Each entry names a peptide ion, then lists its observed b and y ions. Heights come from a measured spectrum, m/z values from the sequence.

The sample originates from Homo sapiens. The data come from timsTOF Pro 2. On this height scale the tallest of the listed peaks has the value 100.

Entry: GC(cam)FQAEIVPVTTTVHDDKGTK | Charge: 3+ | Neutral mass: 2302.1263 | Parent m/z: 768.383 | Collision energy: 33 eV
218.059, 67.33 "b2+"
248.160, 31.52 "y2+"
305.182, 49.02 "y3+"
365.128, 33.86 "b3+"
400.698, 50.59 "y7++"
493.186, 37.35 "b4+"
548.304, 33.47 "y5+"
564.224, 31.91 "b5+"
601.804, 32.30 "y11++"
663.331, 26.86 "y6+"
693.266, 36.18 "b6+"
699.865, 100.00 "y13++"
749.399, 50.98 "y14++"
800.390, 38.13 "y7+"
805.941, 94.14 "y15++"
806.350, 18.68 "b7+"
870.462, 40.84 "y16++"
878.422, 35.79 "b16++"
899.458, 22.18 "y8+"
905.419, 17.13 "b8+"
905.981, 57.57 "y17++"
970.010, 33.86 "y18++"
1043.544, 24.12 "y19++"
1101.540, 19.85 "b10+"
1202.601, 22.96 "y11+"
1398.722, 7.39 "y13+"
1497.791, 28.78 "y14+"
//

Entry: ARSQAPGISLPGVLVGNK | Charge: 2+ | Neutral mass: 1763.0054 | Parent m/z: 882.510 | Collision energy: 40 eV
318.177, 100.00 "y3+"
514.273, 26.81 "b5+"
530.330, 48.56 "y5+"
781.432, 90.58 "b8+"
783.472, 35.50 "y8+"
868.464, 67.38 "b9+"
981.548, 47.83 "b10+"
983.588, 57.23 "y10+"
1135.622, 21.02 "b12+"
1347.774, 46.39 "b14+"
1446.843, 41.31 "b15+"
1536.874, 34.06 "y16+"
//

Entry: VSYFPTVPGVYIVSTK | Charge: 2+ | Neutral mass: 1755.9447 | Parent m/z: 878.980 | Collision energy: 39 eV
350.171, 52.88 "b3+"
434.261, 43.46 "y4+"
497.239, 45.56 "b4+"
547.345, 48.68 "y5+"
695.340, 55.52 "b6+"
710.408, 57.57 "y6+"
794.408, 58.64 "b7+"
866.498, 32.47 "y8+"
963.551, 98.97 "y9+"
1062.619, 18.32 "y10+"
1163.667, 33.50 "y11+"
1210.614, 12.56 "b11+"
1260.720, 100.00 "y12+"
1323.698, 21.46 "b12+"
1407.788, 27.22 "y13+"
//

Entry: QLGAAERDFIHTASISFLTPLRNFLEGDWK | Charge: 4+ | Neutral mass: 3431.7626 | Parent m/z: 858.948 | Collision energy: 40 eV
333.192, 47.51 "y2+"
505.241, 45.00 "y4+"
619.817, 91.26 "b11++"
670.341, 100.00 "b12++"
705.860, 73.73 "b13++"
747.367, 93.75 "y6+"
841.416, 49.37 "b8+"
911.978, 56.25 "y15++"
979.510, 41.26 "b18++"
1012.036, 76.86 "y17++"
1030.034, 41.87 "b19++"
1047.555, 45.63 "y18++"
1098.078, 53.12 "y19++"
1101.569, 43.75 "b10+"
//

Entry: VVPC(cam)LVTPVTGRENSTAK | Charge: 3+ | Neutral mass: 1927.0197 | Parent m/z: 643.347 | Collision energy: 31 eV
296.197, 26.34 "b3+"
319.198, 54.74 "y3+"
406.230, 34.16 "y4+"
520.273, 42.38 "y5+"
569.312, 30.03 "b5+"
580.307, 46.51 "y11++"
630.831, 44.04 "y12++"
680.365, 34.57 "y13++"
736.907, 100.00 "y14++"
761.906, 48.97 "b14++"
816.922, 45.68 "y15++"
862.438, 18.10 "y8+"
865.449, 97.51 "y16++"
866.480, 75.73 "b8+"
963.485, 39.50 "y9+"
1159.607, 5.35 "y11+"
1260.654, 42.80 "y12+"
//

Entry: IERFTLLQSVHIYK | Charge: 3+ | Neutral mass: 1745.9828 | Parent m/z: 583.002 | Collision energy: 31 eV
310.176, 22.22 "y2+"
324.179, 43.48 "b5++"
380.721, 37.13 "b6++"
399.235, 36.82 "b3+"
423.260, 33.01 "y3+"
437.263, 100.00 "b7++"
437.743, 35.86 "y7++"
494.285, 27.93 "y8++"
501.293, 44.12 "b8++"
546.303, 18.41 "b4+"
550.827, 21.58 "y9++"
560.319, 32.69 "y4+"
594.343, 36.18 "b10++"
601.351, 40.62 "y10++"
647.351, 54.93 "b5+"
659.388, 19.36 "y5+"
662.872, 29.20 "b11++"
719.414, 24.44 "b12++"
746.420, 87.94 "y6+"
760.435, 66.02 "b6+"
800.946, 33.33 "b13++"
817.457, 36.18 "y13++"
873.519, 19.04 "b7+"
874.478, 22.85 "y7+"
987.562, 23.49 "y8+"
1187.678, 22.53 "b10+"
//

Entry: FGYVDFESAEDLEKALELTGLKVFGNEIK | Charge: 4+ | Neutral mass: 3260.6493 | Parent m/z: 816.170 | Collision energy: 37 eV
260.197, 69.43 "y2+"
368.160, 56.05 "b3+"
467.229, 36.30 "b4+"
552.824, 45.85 "y10++"
560.304, 37.57 "y5+"
582.256, 26.76 "b5+"
603.348, 100.00 "y11++"
707.372, 73.24 "y6+"
729.324, 35.67 "b6+"
806.441, 11.46 "y7+"
816.472, 89.79 "y15++"
858.367, 40.14 "b7+"
880.519, 46.51 "y16++"
934.536, 56.69 "y8+"
1001.583, 51.61 "y18++"
1059.096, 43.31 "y19++"
1079.515, 64.36 "b19++"
1104.641, 45.85 "y10+"
1108.026, 44.58 "b20++"
1145.479, 32.50 "b10+"
1202.652, 70.07 "y22++"
1260.505, 22.92 "b11+"
1267.173, 54.15 "y23++"
1340.708, 35.03 "y24++"
//